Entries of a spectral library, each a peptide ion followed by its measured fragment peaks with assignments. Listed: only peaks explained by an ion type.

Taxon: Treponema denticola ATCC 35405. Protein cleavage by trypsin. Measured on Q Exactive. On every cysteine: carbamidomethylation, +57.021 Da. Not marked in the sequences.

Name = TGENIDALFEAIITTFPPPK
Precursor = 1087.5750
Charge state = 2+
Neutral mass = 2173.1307
# mz, RelativeIntensity, Annotation
438.271, 100.00, y4
341.218, 35.11, y3
244.166, 16.30, y2
402.162, 16.00, b4
120.081, 8.51, imm. F
301.115, 8.36, internal-GEN
129.102, 8.12, y1-H2O
515.239, 8.01, b5
288.119, 7.93, b3
195.113, 7.53, internal-PP
585.338, 7.38, y5
147.113, 7.18, y1
1360.757, 7.16, y12
201.123, 6.72, internal-ID-CO
159.076, 6.60, b2
244.093, 6.32, internal-EN
228.134, 6.27, internal-NI
300.155, 6.02, internal-IDA
498.216, 5.96, b5-NH3
414.198, 5.89, internal-GENI
787.441, 5.75, y7
487.251, 5.71, a5
1213.677, 5.61, y11
229.118, 5.56, internal-ID
1084.635, 5.38, y10
187.072, 4.91, internal-GE
385.135, 4.90, b4-NH3
200.139, 4.84, internal-NI-CO
900.516, 4.70, y8
701.313, 4.33, b7
343.162, 4.24, internal-NID
683.298, 3.98, b7-H2O
226.082, 3.96, internal-EN-H2O
348.155, 3.91, internal-FEA
226.155, 3.90, y2-H2O
461.239, 3.77, internal-ALFE
684.288, 3.73, b7-NH3
384.150, 3.54, b4-H2O
1659.905, 3.39, y15
420.259, 3.38, y4-H2O
1013.601, 3.34, y9
613.246, 3.24, b6-NH3
497.238, 2.94, b5-H2O
814.392, 2.91, b8
130.086, 2.83, y1-NH3
323.208, 2.80, y3-H2O
796.378, 2.79, b8-H2O
Confidence: 0.99

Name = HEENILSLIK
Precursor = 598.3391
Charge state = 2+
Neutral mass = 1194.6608
# mz, RelativeIntensity, Annotation
129.102, 100.00, y1-H2O
147.113, 79.54, y1
130.086, 63.92, y1-NH3
623.279, 42.75, b5
267.109, 33.69, b2
510.195, 26.34, b4
805.382, 26.25, b7-H2O
239.114, 22.19, a2
260.197, 18.75, y2
823.395, 16.94, b7
595.286, 15.69, a5
736.368, 14.58, b6
249.098, 12.71, b2-H2O
378.141, 9.83, b3-H2O
460.312, 8.76, y4
412.200, 8.31, b7++
Confidence: 0.99

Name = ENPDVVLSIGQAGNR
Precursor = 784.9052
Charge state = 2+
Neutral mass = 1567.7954
# mz, RelativeIntensity, Annotation
213.087, 100.00, internal-PD
915.500, 89.26, y9
802.416, 87.99, y8
312.155, 80.37, internal-PDV
1014.569, 67.43, y10
602.300, 56.05, y6
438.162, 28.88, b4-H2O
715.384, 27.81, y7
411.224, 21.03, internal-PDVV
244.093, 20.80, b2
226.082, 19.60, b2-H2O
175.119, 18.65, y1
1113.636, 15.80, y11
1325.718, 13.88, y13
417.221, 11.78, y4
537.229, 10.14, b5-H2O
185.092, 10.02, internal-PD-CO
538.216, 9.86, b5-NH3
555.240, 9.11, b5
346.183, 8.58, y3
456.172, 8.14, b4
426.197, 8.08, internal-NPDV
1228.668, 7.94, y12
545.279, 6.87, y5
585.274, 6.37, y6-NH3
898.477, 6.25, y9-NH3
400.193, 5.97, y4-NH3
212.103, 5.33, internal-NP
216.098, 4.80, a2
323.135, 4.43, b3-H2O
637.285, 4.39, b6-NH3
897.492, 4.34, y9-H2O
272.136, 4.10, y2-NH3
654.308, 4.08, b6
201.123, 3.92, internal-LS
324.118, 3.92, b3-NH3
158.092, 3.86, y1-NH3
Confidence: 0.99

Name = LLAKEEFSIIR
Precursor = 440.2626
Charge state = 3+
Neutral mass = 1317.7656
# mz, RelativeIntensity, Annotation
893.471, 100.00, y7
120.081, 57.58, imm. F
199.180, 56.65, a2
175.119, 52.47, y1
764.428, 47.85, y6
488.315, 41.15, y4
635.391, 39.32, y5
288.204, 25.83, y2
200.139, 24.33, internal-AK
271.176, 18.71, y2-NH3
173.128, 18.66, internal-SI-CO
401.286, 17.19, y3
1021.568, 16.29, y8
227.176, 9.38, b2
875.464, 9.07, y7-H2O
502.774, 8.61, y8-NH3++
157.134, 8.36, internal-LA-CO
511.285, 7.87, y8++
201.124, 7.26, internal-SI
158.092, 6.16, y1-NH3
876.440, 4.45, y7-NH3
684.395, 4.27, b6
185.129, 4.09, internal-LA
Confidence: 0.99

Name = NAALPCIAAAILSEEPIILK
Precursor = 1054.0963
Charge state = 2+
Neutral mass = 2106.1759
# mz, RelativeIntensity, Annotation
257.124, 100.00, b3
186.087, 81.05, b2
258.090, 44.17, internal-PC
583.417, 37.21, y5
371.175, 34.13, internal-LPC
584.285, 26.00, internal-PCIAAA
229.130, 23.05, a3
442.212, 21.95, internal-ALPC
1737.981, 20.75, y16
1041.619, 16.42, y9
211.144, 14.38, internal-LP
324.228, 14.14, internal-PII
513.249, 13.11, internal-PCIAA
928.535, 12.99, y8
1367.815, 11.85, y13
240.098, 10.89, b3-NH3
230.095, 10.49, internal-PC-CO
1296.779, 9.94, y12
1225.739, 9.81, y11
199.180, 9.41, internal-IL-CO
373.280, 9.34, y3
158.092, 8.54, a2
183.149, 8.46, internal-LP-CO
147.113, 8.26, y1
1154.700, 7.97, y10
260.196, 7.66, y2
370.209, 7.51, b4
129.102, 7.48, y1-H2O
712.466, 7.14, y6
327.202, 6.74, internal-IAAA
239.114, 5.56, b3-H2O
437.312, 5.28, internal-PIIL
227.175, 5.23, internal-IL
169.061, 4.68, b2-NH3
841.505, 4.23, y7
459.206, 4.04, internal-LSEE
1480.904, 3.70, y14
133.043, 3.58, imm. C(cam)
256.165, 3.40, internal-AAL
346.122, 3.24, internal-SEE
694.453, 3.19, y6-H2O
Confidence: 0.99